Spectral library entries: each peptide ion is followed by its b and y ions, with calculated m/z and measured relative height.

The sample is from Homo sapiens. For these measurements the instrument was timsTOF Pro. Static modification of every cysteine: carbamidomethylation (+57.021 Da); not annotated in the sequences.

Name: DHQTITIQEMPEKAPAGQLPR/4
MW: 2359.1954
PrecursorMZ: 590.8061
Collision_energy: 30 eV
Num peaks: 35
253.093 22 b2
272.172 29 y2
321.190 23 y6++
348.669 44 b6++
369.716 22 y7++
381.152 32 b3
385.256 23 y3
405.211 40 b7++
405.235 46 y8++
469.241 44 b8++
482.199 31 b4
513.314 23 y4
533.762 32 b9++
533.804 26 y10++
570.336 25 y5
582.330 100 y11++
595.283 41 b5
599.282 28 b10++
641.373 8 y6
647.850 51 y12++
696.331 68 b6
712.330 16 b12++
712.372 56 y13++
738.426 91 y7
776.401 64 y14++
809.415 20 b7
809.463 39 y8
811.896 31 b14++
832.943 19 y15++
883.467 19 y16++
937.474 42 b8
937.558 4 y9
1066.516 18 b9
1066.600 25 y10
1163.653 19 y11

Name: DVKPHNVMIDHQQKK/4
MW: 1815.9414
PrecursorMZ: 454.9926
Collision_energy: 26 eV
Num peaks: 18
266.166 6 y4++
289.158 19 b5++
334.696 100 y5++
346.180 66 b6++
395.714 82 b7++
440.250 79 b4
448.751 33 y7++
461.234 22 b8++
514.271 70 y8++
531.325 37 y4
563.805 37 y9++
577.309 41 b5
691.352 63 b6
783.411 15 y6
790.421 36 b7
896.495 5 y7
1027.535 35 y8
1126.604 14 y9

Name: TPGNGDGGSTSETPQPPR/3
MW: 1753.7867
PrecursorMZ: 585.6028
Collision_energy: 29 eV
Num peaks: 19
297.672 44 y5++
348.195 63 y6++
369.224 51 y3
370.172 41 b4
427.194 35 b5
497.283 34 y4
542.221 56 b6
594.336 100 y5
599.242 31 b7
607.294 40 y12++
656.263 24 b8
695.383 51 y6
743.295 37 b9
824.426 26 y7
844.343 51 b10
911.458 16 y8
931.375 36 b11
1012.506 30 y9
1161.465 22 b13

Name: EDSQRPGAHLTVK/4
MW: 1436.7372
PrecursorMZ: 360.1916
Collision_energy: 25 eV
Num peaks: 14
246.181 44 y2
347.229 80 y3
411.745 70 y8++
460.313 58 y4
553.825 63 y10++
597.341 8 y11++
597.372 80 y5
616.269 46 b5
668.409 61 y6
713.321 43 b6
725.430 100 y7
770.343 41 b7
822.483 15 y8
841.380 15 b8

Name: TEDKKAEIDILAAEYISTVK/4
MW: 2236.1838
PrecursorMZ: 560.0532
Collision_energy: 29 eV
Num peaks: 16
231.098 58 b2
434.261 100 y4
515.756 60 b9++
547.345 59 y5
572.298 62 b10++
602.314 5 b5
628.840 47 b11++
664.359 53 b12++
673.352 55 b6
710.408 21 y6
839.451 13 y7
910.488 32 y8
915.478 33 b8
981.525 26 y9
1030.505 28 b9
1143.589 28 b10

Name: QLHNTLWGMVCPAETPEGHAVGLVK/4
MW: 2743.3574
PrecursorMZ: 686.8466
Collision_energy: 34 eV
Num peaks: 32
246.181 19 y2
359.265 27 y3
379.209 34 b3
416.287 100 y4
447.235 38 b7++
475.746 75 b8++
493.252 28 b4
503.788 45 y10++
515.355 33 y5
541.266 39 b9++
554.311 35 y11++
586.392 20 y6
590.800 45 b10++
594.299 20 b5
618.833 17 y12++
702.878 83 y14++
707.383 73 b6
723.451 17 y7
780.473 30 y8
782.893 26 y15++
819.382 14 b14++
832.427 30 y16++
893.463 16 b7
909.515 29 y9
926.458 18 y18++
950.484 77 b8
1006.568 32 y10
1011.464 39 b18++
1081.525 53 b9
1107.616 21 y11
1180.593 32 b10
1236.658 8 y12

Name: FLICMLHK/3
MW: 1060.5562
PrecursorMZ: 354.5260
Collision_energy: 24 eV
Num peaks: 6
261.160 92 b2
284.172 100 y2
397.256 74 y3
401.209 86 y6++
688.327 27 y5
801.411 65 y6

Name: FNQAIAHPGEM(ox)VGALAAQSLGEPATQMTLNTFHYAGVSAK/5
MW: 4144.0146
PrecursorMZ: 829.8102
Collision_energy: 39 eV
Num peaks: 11
390.177 66 b3
461.214 57 b4
532.309 69 y6
574.298 69 b5
606.777 71 b11++
645.336 45 b6
695.372 34 y7
720.340 69 b14++
776.882 100 b15++
968.983 63 y18++
1062.015 53 y20++

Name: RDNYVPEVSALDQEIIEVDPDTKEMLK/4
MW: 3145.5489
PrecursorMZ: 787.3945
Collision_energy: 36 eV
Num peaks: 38
260.197 63 y2
272.135 55 b2
275.124 58 b4++
373.185 58 b6++
386.178 72 b3
391.237 44 y3
481.255 39 y8++
487.241 15 b8++
520.280 49 y4
530.757 32 b9++
549.242 81 b4
648.310 100 b5
648.375 28 y5
652.824 29 y11++
709.366 38 y12++
744.360 28 b13++
749.423 32 y6
808.881 40 b14++
830.429 45 y14++
864.450 10 y7
874.405 77 b7
894.458 11 y15++
951.972 53 y16++
961.502 24 y8
973.474 47 b8
1008.514 46 y17++
1044.032 76 y18++
1060.506 50 b9
1076.529 12 y9
1087.548 42 y19++
1093.534 65 b19++
1131.543 12 b10
1137.083 38 y20++
1250.130 61 y22++
1304.640 27 y11
1417.724 23 y12
1530.808 18 y13
1659.851 42 y14

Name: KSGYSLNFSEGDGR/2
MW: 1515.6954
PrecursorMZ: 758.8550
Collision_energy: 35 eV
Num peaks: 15
404.189 73 y4
436.219 85 b4
523.251 99 b5
533.231 70 y5
620.263 94 y6
636.335 86 b6
750.378 57 b7
767.332 69 y7
881.375 100 y8
984.479 97 b9
994.459 10 y9
1081.491 84 y10
1170.543 98 b11
1301.576 60 y12
1388.608 52 y13